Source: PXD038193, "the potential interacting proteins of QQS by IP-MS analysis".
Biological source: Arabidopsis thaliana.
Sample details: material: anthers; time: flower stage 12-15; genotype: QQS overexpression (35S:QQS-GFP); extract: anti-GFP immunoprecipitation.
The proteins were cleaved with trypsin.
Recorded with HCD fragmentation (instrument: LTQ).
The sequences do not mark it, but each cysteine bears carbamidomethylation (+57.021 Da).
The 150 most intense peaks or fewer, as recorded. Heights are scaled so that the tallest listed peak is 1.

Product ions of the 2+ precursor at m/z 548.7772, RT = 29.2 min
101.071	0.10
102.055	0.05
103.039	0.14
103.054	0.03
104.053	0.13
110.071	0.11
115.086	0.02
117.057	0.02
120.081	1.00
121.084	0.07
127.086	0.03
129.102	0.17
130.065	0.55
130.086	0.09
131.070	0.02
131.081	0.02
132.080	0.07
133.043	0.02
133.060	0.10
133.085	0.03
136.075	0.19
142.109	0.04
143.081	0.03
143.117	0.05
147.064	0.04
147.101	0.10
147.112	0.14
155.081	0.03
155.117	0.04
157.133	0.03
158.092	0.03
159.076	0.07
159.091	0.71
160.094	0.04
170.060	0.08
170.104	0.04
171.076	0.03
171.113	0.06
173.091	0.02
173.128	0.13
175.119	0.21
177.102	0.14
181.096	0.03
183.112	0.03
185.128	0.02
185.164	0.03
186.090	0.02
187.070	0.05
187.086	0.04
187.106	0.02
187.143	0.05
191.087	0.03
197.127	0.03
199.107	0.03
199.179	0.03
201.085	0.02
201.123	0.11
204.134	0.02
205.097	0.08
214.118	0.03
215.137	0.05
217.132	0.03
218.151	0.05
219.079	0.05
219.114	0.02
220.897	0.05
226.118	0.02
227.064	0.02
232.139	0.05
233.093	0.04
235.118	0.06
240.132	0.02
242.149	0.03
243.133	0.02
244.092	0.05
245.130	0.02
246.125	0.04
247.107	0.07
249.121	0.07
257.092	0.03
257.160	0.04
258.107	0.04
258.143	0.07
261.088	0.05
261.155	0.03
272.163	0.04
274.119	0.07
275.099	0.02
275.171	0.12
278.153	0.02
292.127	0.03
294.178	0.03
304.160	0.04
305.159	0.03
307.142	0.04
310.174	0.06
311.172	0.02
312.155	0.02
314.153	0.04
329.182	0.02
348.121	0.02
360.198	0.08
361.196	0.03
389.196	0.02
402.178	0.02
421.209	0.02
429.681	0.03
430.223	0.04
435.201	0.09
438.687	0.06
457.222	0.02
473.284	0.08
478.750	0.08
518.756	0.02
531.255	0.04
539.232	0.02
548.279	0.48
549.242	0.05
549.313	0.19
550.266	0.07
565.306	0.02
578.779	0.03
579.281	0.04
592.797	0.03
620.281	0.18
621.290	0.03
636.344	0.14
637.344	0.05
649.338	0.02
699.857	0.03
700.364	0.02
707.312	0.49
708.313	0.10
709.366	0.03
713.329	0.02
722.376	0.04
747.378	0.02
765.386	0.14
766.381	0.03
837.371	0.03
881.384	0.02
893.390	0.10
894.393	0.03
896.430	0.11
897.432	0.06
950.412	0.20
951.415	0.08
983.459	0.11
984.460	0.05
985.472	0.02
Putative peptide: LSMEYLQGR
How sure: near certain, 99%
Alternative assignments: -
Molecular formula: C47H77N13O15S
Monoisotopic mass: 1095.5383 Da
Error: +1.4 ppm
Matched intensity: 17%
Backbone bonds with an ion: 8 of 8
Order not fixed by the main ion series: none
Interpreted peaks:
| m/z | ion |
|---|---|
| 175.119 | y1 +R |
| 232.139 | y2 +G |
| 360.198 | y3 +Q |
| 473.284 | y4 +L |
| 636.344 | y5 +Y |
| 765.386 | y6 +E |
| 896.430 | y7 +M |
| 983.459 | y8 +S |
| 201.123 | b2 +LS |
| 158.092 | y1-17 |
| 747.378 | y6-18 |
| 183.112 | b2-18 |
| 314.153 | b3-18 |
| 173.128 | a2 |
| 101.071 | immonium Q |
| 102.055 | immonium E |
| 104.053 | immonium M |
| 136.075 | immonium Y |
| 637.344 | y5 M+1 |
| 897.432 | y7 M+1 |
| 984.460 | y8 M+1 |
| 985.472 | y8 M+2 |